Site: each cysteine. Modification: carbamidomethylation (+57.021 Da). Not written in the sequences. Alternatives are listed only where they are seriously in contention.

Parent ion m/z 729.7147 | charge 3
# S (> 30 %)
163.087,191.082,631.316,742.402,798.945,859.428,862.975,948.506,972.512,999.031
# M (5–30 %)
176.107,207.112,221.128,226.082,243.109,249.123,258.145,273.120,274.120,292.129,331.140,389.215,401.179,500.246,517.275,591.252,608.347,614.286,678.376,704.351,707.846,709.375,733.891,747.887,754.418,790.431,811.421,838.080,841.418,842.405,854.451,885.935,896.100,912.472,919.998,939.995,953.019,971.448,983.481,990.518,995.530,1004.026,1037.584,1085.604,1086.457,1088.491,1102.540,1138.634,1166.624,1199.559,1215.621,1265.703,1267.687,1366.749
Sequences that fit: {"[Carbamyl]-FTGNQIQNRIIEVNQNQK": 0.99}
Mods: carbamylation on the N-terminus | Molecular formula: C92H151N31O31 | Theoretical neutral mass: 2186.1192 Da | Intensity explained: 69% | Measured neutral mass: 2186.122 Da | Order not shown by the fragments: N8-R9, E12-V13, N16-K18
Peak assignments: 163.087: a1, 191.082: b1, 243.109: internal-NQ, 258.145: y2-NH3, 273.120: internal-TGN, 274.120: b2-H2O, 292.129: b2, 331.140: b3-H2O, 389.215: y3, 401.179: internal-TGNQ, 500.246: y4-NH3, 517.275: y4, 591.252: b5, 614.286: y5-NH3, 631.316: y5, 678.376: y11++, 733.891: y12-NH3++, 742.402: y12++, 790.431: y13-NH3++, 798.945: y13++, 841.418: y7-H2O, 842.405: y7-NH3, 859.428: y7, 862.975: y14++, 919.998: y15++, 939.995: y16-NH3++, 948.506: y16++, 972.512: y8, 990.518: y17-NH3++, 999.031: y17++, 1085.604: y9, 1102.540: b9, 1215.621: b10

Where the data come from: organism=Homo sapiens. The sample: strain: U2OS; treatment: hydroxyurea; time: 24 h; extract: His10-SUMO-2 conjugate purification (denaturing). Peptides were generated by digestion with trypsin. Fragmentation method: HCD.